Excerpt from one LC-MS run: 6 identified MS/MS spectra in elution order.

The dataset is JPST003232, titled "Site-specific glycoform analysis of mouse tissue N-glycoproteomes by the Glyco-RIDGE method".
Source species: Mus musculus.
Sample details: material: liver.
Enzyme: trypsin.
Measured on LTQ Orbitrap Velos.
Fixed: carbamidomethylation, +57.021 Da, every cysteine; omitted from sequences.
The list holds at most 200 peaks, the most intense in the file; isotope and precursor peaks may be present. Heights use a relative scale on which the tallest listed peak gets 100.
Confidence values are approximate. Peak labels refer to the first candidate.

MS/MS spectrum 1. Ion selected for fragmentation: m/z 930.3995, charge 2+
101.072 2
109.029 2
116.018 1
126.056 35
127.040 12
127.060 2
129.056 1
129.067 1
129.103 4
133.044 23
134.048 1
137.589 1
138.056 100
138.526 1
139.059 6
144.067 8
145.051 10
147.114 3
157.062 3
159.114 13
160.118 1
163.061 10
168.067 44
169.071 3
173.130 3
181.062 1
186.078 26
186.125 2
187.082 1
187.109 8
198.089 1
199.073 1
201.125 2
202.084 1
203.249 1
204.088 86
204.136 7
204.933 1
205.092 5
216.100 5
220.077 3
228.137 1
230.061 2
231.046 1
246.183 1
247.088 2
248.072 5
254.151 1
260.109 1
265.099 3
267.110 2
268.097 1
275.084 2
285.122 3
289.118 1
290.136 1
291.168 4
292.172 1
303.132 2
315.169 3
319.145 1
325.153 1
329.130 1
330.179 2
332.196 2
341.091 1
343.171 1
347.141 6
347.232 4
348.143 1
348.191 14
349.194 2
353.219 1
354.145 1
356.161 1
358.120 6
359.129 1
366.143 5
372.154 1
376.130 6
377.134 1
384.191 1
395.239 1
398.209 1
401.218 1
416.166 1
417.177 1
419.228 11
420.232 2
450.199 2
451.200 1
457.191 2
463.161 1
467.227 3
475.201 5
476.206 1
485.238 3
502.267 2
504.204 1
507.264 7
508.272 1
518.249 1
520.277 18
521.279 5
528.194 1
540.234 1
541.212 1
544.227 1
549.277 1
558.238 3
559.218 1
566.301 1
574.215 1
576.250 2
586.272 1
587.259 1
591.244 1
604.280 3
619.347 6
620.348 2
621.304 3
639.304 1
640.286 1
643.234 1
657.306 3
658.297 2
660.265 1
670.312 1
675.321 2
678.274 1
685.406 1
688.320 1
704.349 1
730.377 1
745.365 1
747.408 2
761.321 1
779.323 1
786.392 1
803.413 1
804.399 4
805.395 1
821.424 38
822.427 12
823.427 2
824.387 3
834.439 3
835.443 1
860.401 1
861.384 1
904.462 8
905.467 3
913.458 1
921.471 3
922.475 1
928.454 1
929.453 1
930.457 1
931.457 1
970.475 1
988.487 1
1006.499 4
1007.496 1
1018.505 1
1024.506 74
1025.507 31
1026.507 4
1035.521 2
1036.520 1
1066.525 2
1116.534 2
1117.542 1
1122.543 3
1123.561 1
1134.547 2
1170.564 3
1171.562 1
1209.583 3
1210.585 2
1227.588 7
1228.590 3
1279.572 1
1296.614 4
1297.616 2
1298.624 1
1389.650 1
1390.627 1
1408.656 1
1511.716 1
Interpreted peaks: y1 +K = 147.11, y3 +TV = 347.23, y4 +C = 507.26, y5 +N = 621.30, b2 +SL = 201.13, b3 +N = 315.17, b4 +C = 475.20, b5 +T = 576.25, b6 +V = 675.32, y1-H2O = 129.10, y5-NH3 = 604.28, b4-H2O = 457.19, b5-H2O = 558.24, b6-H2O = 657.31, b6-NH3 = 658.30, a2 = 173.13, ox HexNAc fragment = 138.06, ox HexNAc fragment = 144.07, ox HexNAc-2H2O = 168.07, ox HexNAc-H2O = 186.08, ox HexNAc = 204.09, ox HexHexNAc = 366.14, ox Hex2HexNAc = 528.19, Y0 = 821.42, Y1 = 1024.51, Y1+Fuc = 1170.56, Y2 = 1227.59, Y3 = 1389.65, internal-LN = 228.14, internal-NC-CO = 247.09, internal-NC = 275.08, internal-NCT-H2O = 358.12, internal-NCT = 376.13, immonium C(cam) = 133.04, immonium C(cam) isotope = 134.05, ox HexNAc fragment isotope = 139.06, ox HexNAc-2H2O isotope = 169.07, ox HexNAc-H2O isotope = 187.08, ox HexNAc isotope = 205.09, internal-NCT isotope = 377.13, b4 isotope = 476.21, y4 isotope = 508.27, Y0 isotope = 822.43, Y0 2nd isotope = 823.43, Y1 isotope = 1025.51, Y1 2nd isotope = 1026.51, Y1+Fuc isotope = 1171.56, Y2 isotope = 1228.59
Peptide: SLN[Glycan:HexNAc2Hex3Fuc1]CTVK (highly likely, 90%)

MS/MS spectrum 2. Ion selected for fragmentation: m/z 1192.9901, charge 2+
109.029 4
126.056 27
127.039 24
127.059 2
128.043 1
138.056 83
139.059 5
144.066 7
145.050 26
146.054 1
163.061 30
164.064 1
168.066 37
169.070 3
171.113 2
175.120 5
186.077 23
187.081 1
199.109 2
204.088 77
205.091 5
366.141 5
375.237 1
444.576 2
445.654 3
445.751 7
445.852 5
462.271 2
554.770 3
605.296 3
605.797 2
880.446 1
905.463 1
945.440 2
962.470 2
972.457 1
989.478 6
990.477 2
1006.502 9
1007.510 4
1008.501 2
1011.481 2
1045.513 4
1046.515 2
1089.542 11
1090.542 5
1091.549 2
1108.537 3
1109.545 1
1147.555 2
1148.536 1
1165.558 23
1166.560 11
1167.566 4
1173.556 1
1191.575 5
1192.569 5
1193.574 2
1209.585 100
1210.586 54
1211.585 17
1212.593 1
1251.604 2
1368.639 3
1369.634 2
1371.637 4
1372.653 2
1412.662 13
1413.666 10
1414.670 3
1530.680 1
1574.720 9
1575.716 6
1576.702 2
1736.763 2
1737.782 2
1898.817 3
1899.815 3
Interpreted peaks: y1 +R = 175.12, y3 +SI = 375.24, y4 +S = 462.27, y8 = 905.46, b2 +TP = 199.11, a2 = 171.11, ox HexNAc fragment = 138.06, ox HexNAc fragment = 144.07, ox HexNAc-2H2O = 168.07, ox HexNAc-H2O = 186.08, ox HexNAc = 204.09, ox HexHexNAc = 366.14, Y1++ = 605.30, Y0 = 1006.50, Y1 = 1209.59, Y2 = 1412.66, Y3 = 1574.72, Y4 = 1736.76, Y5 = 1898.82, ox HexNAc fragment isotope = 139.06, ox HexNAc-2H2O isotope = 169.07, ox HexNAc-H2O isotope = 187.08, ox HexNAc isotope = 205.09, Y1++ isotope = 605.80, Y0 isotope = 1007.51, Y1 isotope = 1210.59, Y1 2nd isotope = 1211.59, Y1 3rd isotope = 1212.59, Y2 isotope = 1413.67, Y2 2nd isotope = 1414.67, Y3 isotope = 1575.72, Y5 isotope = 1899.82
Peptide: TPMTN[Glycan:HexNAc2Hex6]SSIR (highly likely, 90%)

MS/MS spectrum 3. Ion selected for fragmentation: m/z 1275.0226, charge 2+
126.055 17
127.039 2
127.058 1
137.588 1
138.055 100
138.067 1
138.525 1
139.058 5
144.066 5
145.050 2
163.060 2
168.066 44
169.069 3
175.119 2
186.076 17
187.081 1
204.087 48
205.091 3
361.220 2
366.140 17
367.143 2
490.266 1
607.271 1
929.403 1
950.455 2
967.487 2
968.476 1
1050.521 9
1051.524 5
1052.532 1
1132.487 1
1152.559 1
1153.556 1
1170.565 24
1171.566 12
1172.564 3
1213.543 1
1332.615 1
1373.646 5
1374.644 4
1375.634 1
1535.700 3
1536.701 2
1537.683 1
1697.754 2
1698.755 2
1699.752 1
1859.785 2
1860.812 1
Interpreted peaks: y1 +R = 175.12, y3 +VS = 361.22, ox HexNAc fragment = 138.06, ox HexNAc fragment = 144.07, ox HexNAc-2H2O = 168.07, ox HexNAc-H2O = 186.08, ox HexNAc = 204.09, ox HexHexNAc = 366.14, Y0 = 967.49, Y1 = 1170.57, Y2 = 1373.65, Y3 = 1535.70, Y4 = 1697.75, Y5 = 1859.79, ox HexNAc fragment isotope = 139.06, ox HexNAc-2H2O isotope = 169.07, ox HexNAc-H2O isotope = 187.08, ox HexNAc isotope = 205.09, ox HexHexNAc isotope = 367.14, Y1 isotope = 1171.57, Y1 2nd isotope = 1172.56, Y2 isotope = 1374.64, Y3 isotope = 1536.70, Y4 isotope = 1698.76, Y4 2nd isotope = 1699.75
Peptide: VN[Glycan:HexNAc3Hex6]YTEVSR (highly likely, 90%)

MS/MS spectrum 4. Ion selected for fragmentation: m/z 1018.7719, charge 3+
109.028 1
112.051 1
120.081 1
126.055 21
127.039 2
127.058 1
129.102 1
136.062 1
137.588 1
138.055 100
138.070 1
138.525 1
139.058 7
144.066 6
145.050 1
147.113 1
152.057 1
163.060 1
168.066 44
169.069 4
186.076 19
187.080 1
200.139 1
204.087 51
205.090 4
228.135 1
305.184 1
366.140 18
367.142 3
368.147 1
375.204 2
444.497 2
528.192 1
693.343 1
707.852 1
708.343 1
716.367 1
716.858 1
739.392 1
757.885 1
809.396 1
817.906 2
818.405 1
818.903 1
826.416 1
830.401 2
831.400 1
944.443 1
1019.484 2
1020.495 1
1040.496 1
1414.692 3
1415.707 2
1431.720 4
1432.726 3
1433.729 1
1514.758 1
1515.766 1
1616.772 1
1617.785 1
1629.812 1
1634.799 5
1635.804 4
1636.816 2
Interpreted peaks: y7 = 693.34, y8 +H = 830.40, b2 +NL = 228.14, b3 +F = 375.20, b6 +LNH = 739.39, y1-H2O = 129.10, y2-H2O = 200.14, ox HexNAc fragment = 138.06, ox HexNAc fragment = 144.07, ox HexNAc-2H2O = 168.07, ox HexNAc-H2O = 186.08, ox HexNAc = 204.09, ox HexHexNAc = 366.14, Y1++ = 817.91, Y0 = 1431.72, Y1 = 1634.80, immonium F = 120.08, ox HexNAc fragment isotope = 139.06, ox HexNAc-2H2O isotope = 169.07, ox HexNAc-H2O isotope = 187.08, ox HexNAc isotope = 205.09, ox HexHexNAc isotope = 367.14, ox HexHexNAc 2nd isotope = 368.15, Y1++ isotope = 818.41, Y1++ 2nd isotope = 818.90, y8 isotope = 831.40, Y0 isotope = 1432.73, Y0 2nd isotope = 1433.73, Y1 isotope = 1635.80, Y1 2nd isotope = 1636.82
Peptide: NLFLN[Glycan:HexNAc4Hex5]HSETASAK (highly likely, 90%)

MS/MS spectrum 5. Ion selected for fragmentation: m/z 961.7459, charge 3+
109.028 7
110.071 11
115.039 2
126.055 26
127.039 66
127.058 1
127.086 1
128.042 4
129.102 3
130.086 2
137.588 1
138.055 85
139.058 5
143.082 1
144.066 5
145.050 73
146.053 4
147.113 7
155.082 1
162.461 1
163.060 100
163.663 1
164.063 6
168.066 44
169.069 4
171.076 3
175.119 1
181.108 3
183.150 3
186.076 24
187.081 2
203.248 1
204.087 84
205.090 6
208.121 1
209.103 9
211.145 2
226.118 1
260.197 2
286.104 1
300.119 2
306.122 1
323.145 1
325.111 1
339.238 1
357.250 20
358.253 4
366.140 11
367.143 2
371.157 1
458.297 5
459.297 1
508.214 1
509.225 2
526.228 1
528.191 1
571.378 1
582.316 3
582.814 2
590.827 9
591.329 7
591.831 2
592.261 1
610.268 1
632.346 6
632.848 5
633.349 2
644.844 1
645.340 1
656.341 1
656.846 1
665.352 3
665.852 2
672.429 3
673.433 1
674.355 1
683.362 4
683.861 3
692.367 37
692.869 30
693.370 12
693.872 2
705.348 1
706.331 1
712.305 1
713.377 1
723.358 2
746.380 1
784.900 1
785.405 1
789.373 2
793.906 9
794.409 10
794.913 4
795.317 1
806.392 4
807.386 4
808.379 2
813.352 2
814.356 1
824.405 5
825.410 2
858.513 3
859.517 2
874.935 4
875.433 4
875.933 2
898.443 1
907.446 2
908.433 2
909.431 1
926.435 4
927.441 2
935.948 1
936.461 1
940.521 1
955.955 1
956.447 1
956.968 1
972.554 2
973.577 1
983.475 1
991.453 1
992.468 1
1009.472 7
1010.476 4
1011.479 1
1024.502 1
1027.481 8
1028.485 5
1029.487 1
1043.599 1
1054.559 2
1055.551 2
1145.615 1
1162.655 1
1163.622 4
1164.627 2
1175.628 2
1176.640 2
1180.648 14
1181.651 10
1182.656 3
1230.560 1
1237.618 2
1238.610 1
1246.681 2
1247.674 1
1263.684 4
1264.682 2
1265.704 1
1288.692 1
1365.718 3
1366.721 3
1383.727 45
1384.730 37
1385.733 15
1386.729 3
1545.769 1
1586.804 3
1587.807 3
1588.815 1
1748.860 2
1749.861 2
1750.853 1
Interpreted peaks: y1 +K = 147.11, y2 +L = 260.20, y3 +P = 357.25, y4 +T = 458.30, y5 +L = 571.38, y6 +T = 672.43, y7 +W = 858.51, y8 +N = 972.55, b2 +HA = 209.10, b4 +NW = 509.23, b6 +TL = 723.36, b7 +T = 824.41, y1-H2O = 129.10, y1-NH3 = 130.09, y3-H2O = 339.24, b3-NH3 = 306.12, b6-H2O = 705.35, b6-NH3 = 706.33, b7-H2O = 806.39, b7-NH3 = 807.39, a2 = 181.11, ox HexNAc fragment = 138.06, ox HexNAc fragment = 144.07, ox HexNAc-2H2O = 168.07, ox HexNAc-H2O = 186.08, ox HexNAc = 204.09, ox HexHexNAc = 366.14, ox Hex2HexNAc = 528.19, Y0++ = 590.83, Y1++ = 692.37, Y2++ = 793.91, Y3++ = 874.94, Y0 = 1180.65, Y1 = 1383.73, Y2 = 1586.80, Y3 = 1748.86, internal-PL-CO = 183.15, internal-PL = 211.15, immonium H = 110.07, ox HexNAc fragment isotope = 139.06, ox HexNAc-2H2O isotope = 169.07, ox HexNAc-H2O isotope = 187.08, ox HexNAc isotope = 205.09, y3 isotope = 358.25, ox HexHexNAc isotope = 367.14, y4 isotope = 459.30, Y0++ isotope = 591.33, Y0++ 2nd isotope = 591.83, y6 isotope = 673.43, Y1++ isotope = 692.87, Y1++ 2nd isotope = 693.37, Y1++ 3rd isotope = 693.87, Y2++ isotope = 794.41, Y2++ 2nd isotope = 794.91, b7 isotope = 825.41, y7 isotope = 859.52, Y3++ isotope = 875.43, Y3++ 2nd isotope = 875.93, Y0 isotope = 1181.65, Y0 2nd isotope = 1182.66, Y1 isotope = 1384.73, Y1 2nd isotope = 1385.73, Y1 3rd isotope = 1386.73, Y2 isotope = 1587.81, Y2 2nd isotope = 1588.82, Y3 isotope = 1749.86, Y3 2nd isotope = 1750.85
Peptide: HAN[Glycan:HexNAc2Hex8]WTLTPLK (highly likely, 90%)

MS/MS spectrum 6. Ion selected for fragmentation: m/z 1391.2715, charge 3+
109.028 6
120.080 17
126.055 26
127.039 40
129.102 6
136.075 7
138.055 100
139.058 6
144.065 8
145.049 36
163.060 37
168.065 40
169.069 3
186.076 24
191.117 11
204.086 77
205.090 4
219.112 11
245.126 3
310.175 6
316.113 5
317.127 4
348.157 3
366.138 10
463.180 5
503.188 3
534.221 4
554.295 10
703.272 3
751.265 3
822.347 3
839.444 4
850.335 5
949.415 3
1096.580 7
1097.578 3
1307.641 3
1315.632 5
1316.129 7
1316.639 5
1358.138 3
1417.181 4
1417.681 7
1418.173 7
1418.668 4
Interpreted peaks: y2 +YK = 310.18, y4 +PF = 554.30, y6 +RE = 839.44, y9 +GSL = 1096.58, b2 +FA = 219.11, b3 +E = 348.16, b4 +D = 463.18, b5 +A = 534.22, b7 +CG = 751.27, b8 +V = 850.34, b9 +V = 949.42, y1-H2O = 129.10, a2 = 191.12, a8 = 822.35, ox HexNAc fragment = 138.06, ox HexNAc fragment = 144.07, ox HexNAc-2H2O = 168.07, ox HexNAc-H2O = 186.08, ox HexNAc = 204.09, ox HexHexNAc = 366.14, Y0++ = 1315.63, Y1++ = 1417.18, internal-PF = 245.13, internal-AED = 316.11, internal-CGV = 317.13, immonium F = 120.08, immonium Y = 136.08, ox HexNAc fragment isotope = 139.06, ox HexNAc-2H2O isotope = 169.07, ox HexNAc isotope = 205.09, y9 isotope = 1097.58, Y0++ isotope = 1316.13, Y0++ 2nd isotope = 1316.64, Y1++ isotope = 1417.68, Y1++ 2nd isotope = 1418.17, Y1++ 3rd isotope = 1418.67
Peptide: FAEDACGVVQVMLN[Glycan:HexNAc2Hex7]GSLREPFYK as its M+1 isotope (highly likely, 90%)